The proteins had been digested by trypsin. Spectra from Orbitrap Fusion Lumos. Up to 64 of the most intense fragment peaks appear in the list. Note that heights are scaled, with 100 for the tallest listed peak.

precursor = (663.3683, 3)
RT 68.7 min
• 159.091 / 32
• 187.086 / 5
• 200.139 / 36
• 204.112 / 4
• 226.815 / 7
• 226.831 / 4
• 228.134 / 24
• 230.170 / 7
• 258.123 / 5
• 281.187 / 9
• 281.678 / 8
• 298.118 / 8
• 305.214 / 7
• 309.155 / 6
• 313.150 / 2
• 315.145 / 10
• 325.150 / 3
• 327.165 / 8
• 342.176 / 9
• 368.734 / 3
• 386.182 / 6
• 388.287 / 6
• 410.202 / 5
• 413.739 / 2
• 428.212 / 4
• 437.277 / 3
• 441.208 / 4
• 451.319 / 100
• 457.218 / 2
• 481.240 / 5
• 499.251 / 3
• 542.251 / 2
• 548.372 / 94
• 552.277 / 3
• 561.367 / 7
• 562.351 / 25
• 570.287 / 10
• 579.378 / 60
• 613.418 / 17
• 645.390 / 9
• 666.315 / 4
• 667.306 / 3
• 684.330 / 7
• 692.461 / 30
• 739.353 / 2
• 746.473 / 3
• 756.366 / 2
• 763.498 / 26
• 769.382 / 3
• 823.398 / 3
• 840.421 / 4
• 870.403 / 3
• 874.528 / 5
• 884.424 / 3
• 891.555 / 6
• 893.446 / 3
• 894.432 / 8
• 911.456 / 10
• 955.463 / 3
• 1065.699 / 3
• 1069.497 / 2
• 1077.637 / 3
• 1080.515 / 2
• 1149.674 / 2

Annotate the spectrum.
ion	m/z
y1	451.319
y2	579.378
y3	692.461
y4	763.498
y5	891.555
y6	1077.637
b2	228.134
b3	342.176
b7	769.382
b8	840.421
b9	911.456
y2-H2O	561.367
y2-NH3	562.351
y2-NH3(2+)	281.678
y4-NH3	746.473
y5-NH3	874.528
b3-NH3	325.150
b8-NH3	823.398
b9-H2O	893.446
b9-NH3	894.432
b10-NH3	1080.515
a2	200.139
int AW	258.123
int PTQ-H2O	309.155
int NPT	313.150
int WQ	315.145
int PTQ	327.165
int AWQ	386.182
int PTQT	428.212
int NPTQ	441.208
int AAWQ	457.218
int PTQTA	499.251
int PTQTAA	570.287
imm(W)	159.091
tag ion	305.214

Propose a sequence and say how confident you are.
NINPTQTAAWQALQK(+304.21) - 99%

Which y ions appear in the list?
y1, y2, y3, y4, y5 and y6.

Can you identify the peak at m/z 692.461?
You are looking at y3 at m/z 692.461, which corresponds to the last 3 residues (LQK), charge 1+.

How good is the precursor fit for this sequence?
Theory gives m/z 663.3677; the error is then +1.0 ppm.

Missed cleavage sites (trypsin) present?
No, none.